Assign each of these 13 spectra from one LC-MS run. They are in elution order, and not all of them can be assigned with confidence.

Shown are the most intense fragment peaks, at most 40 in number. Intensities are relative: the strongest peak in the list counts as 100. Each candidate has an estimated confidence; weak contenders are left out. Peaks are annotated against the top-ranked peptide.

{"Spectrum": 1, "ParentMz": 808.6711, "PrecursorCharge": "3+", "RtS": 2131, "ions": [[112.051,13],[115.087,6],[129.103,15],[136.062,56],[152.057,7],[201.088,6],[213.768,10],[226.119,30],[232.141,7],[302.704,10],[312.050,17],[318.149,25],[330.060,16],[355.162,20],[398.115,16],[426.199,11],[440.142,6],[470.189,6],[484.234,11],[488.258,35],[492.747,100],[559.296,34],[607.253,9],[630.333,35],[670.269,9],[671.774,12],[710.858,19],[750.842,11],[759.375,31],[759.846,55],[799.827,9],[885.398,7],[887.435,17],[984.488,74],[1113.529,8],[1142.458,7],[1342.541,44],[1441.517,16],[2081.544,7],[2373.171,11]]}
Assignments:
* 232.141 = y2+ +GR
* 488.258 = y5+ +GAQ
* 559.296 = y6+ +A
* 630.333 = y7+ +A
* 759.375 = y8+ +E
* 887.435 = y9+ +Q
* 984.488 = y10+ +P
* 492.747 = y10++
* 1113.529 = y11+ +E
* 484.234 = y10-NH3++
* 1142.458 = b11-H3PO4+
* 607.253 = b12-H3PO4++
* 1342.541 = b13-H3PO4+
* 671.774 = b13-H3PO4++
* 201.088 = internal EA
* 226.119 = internal PQ
* 355.162 = internal EPQ
* 426.199 = internal AEPQ
* 470.189 = internal PDQE
* 670.269 = internal PDQEAE
What it could be:
1. GSDS(ph)ESKPDQEAEPQEAAGAQGR (long shot)
2. GSDSES(ph)KPDQEAEPQEAAGAQGR (long shot)
3. GS(ph)DSESKPDQEAEPQEAAGAQGR (long shot)
The site of the modification is ambiguous.
Protein's organism: Homo sapiens | Measured neutral mass: 2422.991 Da

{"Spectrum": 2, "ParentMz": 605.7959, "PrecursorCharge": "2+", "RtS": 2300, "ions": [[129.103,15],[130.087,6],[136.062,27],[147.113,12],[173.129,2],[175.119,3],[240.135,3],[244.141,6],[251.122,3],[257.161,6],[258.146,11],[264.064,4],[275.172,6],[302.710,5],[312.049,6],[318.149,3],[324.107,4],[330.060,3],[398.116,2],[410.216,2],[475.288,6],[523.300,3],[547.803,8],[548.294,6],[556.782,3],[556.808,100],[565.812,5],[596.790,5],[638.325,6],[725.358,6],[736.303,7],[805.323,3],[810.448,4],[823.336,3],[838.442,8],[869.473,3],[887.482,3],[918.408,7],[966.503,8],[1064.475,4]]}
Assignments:
* 147.113 = y1+ +K
* 275.172 = y2+ +Q
* 475.288 = y4+ +SI
* 887.482 = y8+
* 324.107 = b2+ +RS(ph)
* 736.303 = b6+
* 823.336 = b7+ +S
* 1064.475 = b9+ +IQ
* 129.103 = y1-H2O+
* 130.087 = y1-NH3+
* 257.161 = y2-H2O+
* 258.146 = y2-NH3+
* 869.473 = y8-H2O+
* 410.216 = b4-H3PO4+
* 523.300 = b5-H3PO4+
* 638.325 = b6-H3PO4+
* 725.358 = b7-H3PO4+
* 805.323 = b7-H2O+
* 838.442 = b8-H3PO4+
* 918.408 = b8-H2O+
* 966.503 = b9-H3PO4+
* 556.808 = precursor-H3PO4++
* 596.790 = precursor-H2O++
What it could be:
1. RS(ph)PSIDSIQK (very likely)
2. RSPS(ph)IDSIQK (long shot)
The site of the modification is ambiguous.
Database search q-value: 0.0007 | Measured neutral mass: 1209.577 Da

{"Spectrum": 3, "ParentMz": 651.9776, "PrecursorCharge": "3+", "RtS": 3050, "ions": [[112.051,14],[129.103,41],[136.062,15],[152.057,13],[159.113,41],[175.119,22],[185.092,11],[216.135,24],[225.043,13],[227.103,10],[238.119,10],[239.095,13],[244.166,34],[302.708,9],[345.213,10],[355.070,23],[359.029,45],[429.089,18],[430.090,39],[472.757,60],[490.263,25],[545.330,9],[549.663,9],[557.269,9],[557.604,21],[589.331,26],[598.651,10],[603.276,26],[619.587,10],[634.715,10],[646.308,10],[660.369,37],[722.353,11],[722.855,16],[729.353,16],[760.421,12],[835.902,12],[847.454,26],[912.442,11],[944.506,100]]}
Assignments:
* 244.166 = y2+ +PK
* 345.213 = y3+ +T
* 545.330 = y5+ +LS
* 760.421 = y7+ +SQ
* 847.454 = y8+ +S
* 944.506 = y9+ +P
* 472.757 = y9++
* 216.135 = b2+ +SK
* 129.103 = y1-H2O+
* 729.353 = y15-NH3++
* 912.442 = b10-H3PO4+
* 646.308 = precursor-NH3+++
What it could be:
1. SKS(ph)PASVN(deam)GTPSSQLSTPK (very likely)
Protein's organism: Homo sapiens | Measured neutral mass: 1952.911 Da

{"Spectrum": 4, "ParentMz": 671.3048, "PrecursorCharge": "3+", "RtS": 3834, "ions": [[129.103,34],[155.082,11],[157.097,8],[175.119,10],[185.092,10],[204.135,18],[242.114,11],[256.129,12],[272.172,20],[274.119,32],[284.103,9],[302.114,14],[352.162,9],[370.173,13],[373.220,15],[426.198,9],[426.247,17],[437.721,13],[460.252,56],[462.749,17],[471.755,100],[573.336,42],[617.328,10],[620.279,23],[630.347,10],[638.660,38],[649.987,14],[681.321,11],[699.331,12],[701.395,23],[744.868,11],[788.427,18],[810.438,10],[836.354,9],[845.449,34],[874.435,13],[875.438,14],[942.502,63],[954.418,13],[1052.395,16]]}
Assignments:
* 175.119 = y1+ +R
* 272.172 = y2+ +P
* 373.220 = y3+ +T
* 460.252 = y4+ +S
* 573.336 = y5+ +L
* 701.395 = y6+ +Q
* 788.427 = y7+ +S
* 845.449 = y8+ +G
* 942.502 = y9+ +P
* 471.755 = y9++
* 744.868 = y15++
* 185.092 = b2+ +SP
* 256.129 = b3+ +A
* 462.749 = y9-H2O++
* 954.418 = y19-NH3++
* 426.198 = b5-H3PO4+
* 699.331 = b8-H3PO4+
* 1052.395 = b11-H2O+
* 157.097 = a2+
* 155.082 = internal PG
* 242.114 = internal PGS
* 370.173 = internal PGSQ
What it could be:
1. SPAST(ph)SSVN(deam)GTPGSQLSTPR (very likely)
Protein's organism: Homo sapiens | Measured neutral mass: 2010.893 Da

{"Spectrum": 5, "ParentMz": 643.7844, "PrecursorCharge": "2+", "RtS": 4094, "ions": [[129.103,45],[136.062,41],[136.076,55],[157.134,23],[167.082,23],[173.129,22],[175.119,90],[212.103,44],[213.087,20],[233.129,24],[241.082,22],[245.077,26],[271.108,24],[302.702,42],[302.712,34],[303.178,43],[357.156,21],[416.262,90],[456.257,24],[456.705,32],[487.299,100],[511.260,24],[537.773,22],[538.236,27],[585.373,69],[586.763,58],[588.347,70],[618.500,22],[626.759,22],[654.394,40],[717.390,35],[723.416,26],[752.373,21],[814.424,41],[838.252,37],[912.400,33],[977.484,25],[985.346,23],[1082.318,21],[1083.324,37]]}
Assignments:
* 175.119 = y1+ +R
* 585.373 = y5+
* 752.373 = y6+ +S(ph)
* 912.400 = y7+ +C(cam)
* 456.705 = y7++
* 538.236 = y8++ +Y
* 586.763 = y9++ +P
* 212.103 = b2+ +NP
* 654.394 = y6-H3PO4+
* 814.424 = y7-H3PO4+
* 977.484 = y8-H3PO4+
* 537.773 = y9-H3PO4++
* 357.156 = b3-H2O+
* 136.076 = imm Y
What it could be:
1. NPYC(cam)S(ph)PTLVR (near certain)
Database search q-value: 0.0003 | Protein's organism: Homo sapiens | Measured neutral mass: 1285.554 Da

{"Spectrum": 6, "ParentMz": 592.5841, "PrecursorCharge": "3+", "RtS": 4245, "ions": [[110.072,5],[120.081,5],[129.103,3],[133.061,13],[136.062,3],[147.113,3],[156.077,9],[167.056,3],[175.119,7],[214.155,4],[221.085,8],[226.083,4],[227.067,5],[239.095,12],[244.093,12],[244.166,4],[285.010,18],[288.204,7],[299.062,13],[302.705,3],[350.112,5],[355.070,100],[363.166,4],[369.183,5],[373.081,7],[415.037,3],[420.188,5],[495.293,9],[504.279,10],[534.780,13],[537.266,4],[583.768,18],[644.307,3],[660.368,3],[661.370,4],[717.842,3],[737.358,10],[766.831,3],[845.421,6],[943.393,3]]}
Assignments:
* 156.077 = y1+ +H
* 737.358 = y6+
* 369.183 = y6++
* 766.831 = y13++
* 244.093 = b2+ +DQ
* 644.307 = y12-H3PO4++
* 717.842 = y13-H3PO4++
* 226.083 = b2-H2O+
* 227.067 = b2-NH3+
* 363.166 = a3+
* 110.072 = imm H
* 120.081 = imm F
What it could be:
1. DQFGSSHS(ph)LPEVQQH (toss-up)
2. DQFGSS(ph)HSLPEVQQH (long shot)
3. DQFGS(ph)SHSLPEVQQH (long shot)
The site of the modification is ambiguous.
Measured neutral mass: 1774.730 Da

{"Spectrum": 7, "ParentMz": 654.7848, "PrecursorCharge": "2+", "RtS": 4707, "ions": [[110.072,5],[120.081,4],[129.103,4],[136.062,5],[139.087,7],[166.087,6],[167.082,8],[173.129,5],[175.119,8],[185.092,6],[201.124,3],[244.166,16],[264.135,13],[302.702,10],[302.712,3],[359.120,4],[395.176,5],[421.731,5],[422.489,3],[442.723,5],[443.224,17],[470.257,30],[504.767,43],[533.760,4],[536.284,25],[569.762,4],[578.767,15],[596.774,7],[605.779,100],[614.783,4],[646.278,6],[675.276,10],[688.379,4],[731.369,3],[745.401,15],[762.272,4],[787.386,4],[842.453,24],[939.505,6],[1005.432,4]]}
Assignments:
* 166.087 = y1+ +F
* 688.379 = y6+
* 745.401 = y7+ +G
* 842.453 = y8+ +P
* 421.731 = y8++
* 939.505 = y9+ +P
* 470.257 = y9++
* 504.767 = y10-H3PO4++
* 646.278 = precursor-NH3++
* 120.081 = imm F
What it could be:
1. DSS(ph)PPGPRPTAF (very likely)
2. DS(ph)SPPGPRPTAF (long shot)
The site of the modification is ambiguous.
Protein's organism: Homo sapiens | Measured neutral mass: 1307.555 Da

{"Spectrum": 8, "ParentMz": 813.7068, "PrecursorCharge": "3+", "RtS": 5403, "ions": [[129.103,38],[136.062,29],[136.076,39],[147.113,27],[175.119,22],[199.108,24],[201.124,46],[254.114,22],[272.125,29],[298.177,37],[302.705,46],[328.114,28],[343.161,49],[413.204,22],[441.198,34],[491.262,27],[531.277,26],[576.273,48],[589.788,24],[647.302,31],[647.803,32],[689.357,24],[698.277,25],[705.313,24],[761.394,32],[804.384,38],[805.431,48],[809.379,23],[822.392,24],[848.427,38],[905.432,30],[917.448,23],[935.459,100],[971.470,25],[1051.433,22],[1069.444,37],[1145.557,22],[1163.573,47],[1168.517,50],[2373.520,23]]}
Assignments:
* 147.113 = y1+ +K
* 491.262 = y4+ +TGW
* 761.394 = y8+
* 848.427 = y9+ +S
* 935.459 = y10+ +S
* 1163.573 = y12+ +DI
* 199.108 = b2+ +TP
* 298.177 = b3+ +V
* 129.103 = y1-H2O+
* 917.448 = y10-H2O+
* 1145.557 = y12-H2O+
* 589.788 = b11-H3PO4++
* 647.302 = b12-H3PO4++
* 343.161 = internal ENV
* 647.803 = b12-H3PO4++ 13C
What it could be:
1. TPVKEPN(deam)S(ph)ENVDISSGGGVTGWK (toss-up)
2. TPVKEPNS(ph)EN(deam)VDISSGGGVTGWK (long shot)
Protein's organism: Homo sapiens | Measured neutral mass: 2438.099 Da

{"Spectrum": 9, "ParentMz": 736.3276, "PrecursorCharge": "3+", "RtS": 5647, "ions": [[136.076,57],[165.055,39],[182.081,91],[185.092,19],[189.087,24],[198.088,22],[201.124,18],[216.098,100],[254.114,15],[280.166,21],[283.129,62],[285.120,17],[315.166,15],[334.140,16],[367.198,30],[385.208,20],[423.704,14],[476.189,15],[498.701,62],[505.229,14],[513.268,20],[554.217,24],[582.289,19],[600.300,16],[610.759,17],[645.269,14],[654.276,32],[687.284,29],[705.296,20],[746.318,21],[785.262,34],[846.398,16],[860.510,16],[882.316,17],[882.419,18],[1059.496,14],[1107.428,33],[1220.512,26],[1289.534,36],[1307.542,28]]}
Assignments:
* 182.081 = y1+ +Y
* 283.129 = y2+ +T
* 882.419 = y8+
* 705.296 = b7-H3PO4+
* 785.262 = b7-H2O+
* 882.316 = b8-H2O+
* 1107.428 = b10-H2O+
* 554.217 = b10-H2O++
* 1220.512 = b11-H2O+
* 610.759 = b11-H2O++
* 1307.542 = b12-H2O+
* 654.276 = b12-H2O++
* 746.318 = b14-H2O++
* 185.092 = internal PS
* 189.087 = internal ST
* 198.088 = internal SQ-H2O
* 201.124 = internal LS
* 216.098 = internal SQ
* 385.208 = internal LSPS
* 513.268 = internal PSLSQ
* 600.300 = internal PSLSQS
* 136.076 = imm Y
What it could be:
1. EPSGNHT(ph)PPQLSPSLSQSTY (long shot)
2. EPS(ph)GNHTPPQLSPSLSQSTY (long shot)
The site of the modification is ambiguous.
Measured neutral mass: 2205.961 Da

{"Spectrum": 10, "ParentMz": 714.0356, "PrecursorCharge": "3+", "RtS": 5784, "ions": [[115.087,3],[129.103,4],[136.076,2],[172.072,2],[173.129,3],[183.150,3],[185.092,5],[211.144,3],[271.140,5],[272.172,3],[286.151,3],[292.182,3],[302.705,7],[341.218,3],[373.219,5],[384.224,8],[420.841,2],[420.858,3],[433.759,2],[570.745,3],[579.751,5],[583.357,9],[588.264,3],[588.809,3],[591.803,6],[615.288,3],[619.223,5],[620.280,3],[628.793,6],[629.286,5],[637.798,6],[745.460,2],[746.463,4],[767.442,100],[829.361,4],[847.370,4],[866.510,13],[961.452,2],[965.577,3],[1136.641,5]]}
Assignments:
* 373.219 = y3+ +PTR
* 583.357 = y5+ +PL
* 292.182 = y5++
* 767.442 = y7+ +PS
* 384.224 = y7++
* 866.510 = y8+ +V
* 433.759 = y8++
* 965.577 = y9+ +V
* 286.151 = b2+ +ER
* 847.370 = b7+
* 588.264 = b10++ +RGN(deam)
* 637.798 = b11++ +V
* 619.223 = b5-H2O+
* 829.361 = b7-H2O+
* 579.751 = b10-NH3++
* 588.809 = b11-H3PO4++
* 628.793 = b11-H2O++
* 629.286 = b11-NH3++
* 183.150 = internal PL-CO
* 185.092 = internal PS
* 211.144 = internal PL
What it could be:
1. ERS(ph)PSPLRGN(deam)VVPSPLPTR (very likely)
Protein's organism: Homo sapiens | Measured neutral mass: 2139.085 Da

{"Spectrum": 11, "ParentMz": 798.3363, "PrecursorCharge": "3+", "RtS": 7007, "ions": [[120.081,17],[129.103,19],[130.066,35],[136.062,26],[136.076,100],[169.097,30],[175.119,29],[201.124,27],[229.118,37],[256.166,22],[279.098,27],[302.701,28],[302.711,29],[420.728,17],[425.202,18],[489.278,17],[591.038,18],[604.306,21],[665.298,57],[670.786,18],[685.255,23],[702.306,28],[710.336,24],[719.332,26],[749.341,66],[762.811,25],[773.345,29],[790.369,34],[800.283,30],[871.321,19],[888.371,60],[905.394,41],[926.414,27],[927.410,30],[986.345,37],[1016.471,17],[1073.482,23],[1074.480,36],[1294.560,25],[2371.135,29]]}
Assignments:
* 175.119 = y1+ +R
* 489.278 = y4+ +INS
* 604.306 = y5+ +D
* 719.332 = y6+ +D
* 790.369 = y7+ +A
* 905.394 = y8+ +D
* 1016.471 = b9+
* 702.306 = y6-NH3+
* 773.345 = y7-NH3+
* 888.371 = y8-NH3+
* 136.076 = imm Y
What it could be:
1. VWTSGQVEEY(ph)DLDADDINSR selected as M+1 (very likely)
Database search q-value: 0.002 | Protein's organism: Homo sapiens | Measured neutral mass: 2391.987 Da (M+1 peak)

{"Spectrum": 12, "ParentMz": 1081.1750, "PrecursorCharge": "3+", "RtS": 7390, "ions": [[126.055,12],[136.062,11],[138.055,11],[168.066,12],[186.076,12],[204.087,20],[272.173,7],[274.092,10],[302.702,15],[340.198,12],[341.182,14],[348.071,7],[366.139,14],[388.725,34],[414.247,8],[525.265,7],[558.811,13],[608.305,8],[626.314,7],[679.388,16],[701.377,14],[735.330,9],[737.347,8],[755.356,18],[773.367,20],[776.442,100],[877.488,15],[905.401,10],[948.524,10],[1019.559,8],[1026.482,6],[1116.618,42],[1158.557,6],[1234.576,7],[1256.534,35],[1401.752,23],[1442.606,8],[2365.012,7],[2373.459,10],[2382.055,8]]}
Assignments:
* 414.247 = y4+
* 679.388 = y7+ +PPA
* 340.198 = y7++
* 776.442 = y8+ +P
* 388.725 = y8++
* 877.488 = y9+ +T
* 948.524 = y10+ +A
* 1019.559 = y11+ +A
* 1116.618 = y12+ +P
* 558.811 = y12++
* 1401.752 = y15+ +PTS
* 701.377 = y15++
* 1234.576 = y24++
* 773.367 = b8+
* 755.356 = b8-H2O+
* 341.182 = internal PAAT
* 525.265 = internal PTSPAA
What it could be:
1. GTTPSDLTPDDS(ph)PLQSFPTSPAATPPPAPAAR selected as M+1 (likely)
2. GTTPSDLTPDDSPLQS(ph)FPTSPAATPPPAPAAR selected as M+1 (long shot)
The site of the modification is ambiguous.
Protein's organism: Homo sapiens | Measured neutral mass: 3240.503 Da (M+1 peak)

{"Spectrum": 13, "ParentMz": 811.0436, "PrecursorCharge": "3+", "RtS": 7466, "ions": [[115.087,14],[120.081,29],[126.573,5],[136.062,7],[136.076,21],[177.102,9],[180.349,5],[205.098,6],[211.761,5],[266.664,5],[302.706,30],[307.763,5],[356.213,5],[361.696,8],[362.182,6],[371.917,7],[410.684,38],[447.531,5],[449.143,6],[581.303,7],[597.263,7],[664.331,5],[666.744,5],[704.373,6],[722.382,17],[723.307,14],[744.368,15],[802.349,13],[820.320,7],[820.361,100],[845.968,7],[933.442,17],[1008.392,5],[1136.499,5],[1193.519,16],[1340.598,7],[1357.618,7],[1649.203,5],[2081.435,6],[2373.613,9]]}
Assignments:
* 723.307 = y6+
* 820.361 = y7+ +P
* 410.684 = y7++
* 933.442 = y8+ +L
* 581.303 = b8+
* 744.368 = b9+ +Y
* 1136.499 = b13+
* 1193.519 = b14+ +G
* 1340.598 = b15+ +F
* 722.382 = y7-H3PO4+
* 802.349 = y7-H2O+
* 361.696 = y7-H3PO4++
* 115.087 = a2+
* 177.102 = internal GF-CO
* 205.098 = internal GF
* 449.143 = internal PPSS(ph)
* 120.081 = imm F
* 136.076 = imm Y
What it could be:
1. AAGGGGPLYGDGYGFRLPPSS(ph)PQK selected as M+2 (likely)
2. AAGGGGPLYGDGYGFRLPPS(ph)SPQK selected as M+2 (long shot)
The site of the modification is ambiguous.
Protein's organism: Homo sapiens | Measured neutral mass: 2430.109 Da (M+2 peak)

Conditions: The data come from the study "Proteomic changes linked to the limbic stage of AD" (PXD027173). The sample originates from Homo sapiens. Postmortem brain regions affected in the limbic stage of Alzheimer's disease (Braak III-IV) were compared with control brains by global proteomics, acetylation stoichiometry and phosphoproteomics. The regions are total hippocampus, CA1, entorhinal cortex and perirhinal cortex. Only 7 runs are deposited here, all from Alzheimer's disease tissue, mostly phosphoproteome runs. Experimental condition: material: brain tissue, hippocampal formation; clinical group: Alzheimer's disease (Braak stage III-IV); extract: Fe(III)-IMAC phosphopeptide enrichment. Peptides were generated by digestion with trypsin. For these measurements the instrument was Q Exactive HF and fragmentation was done by HCD.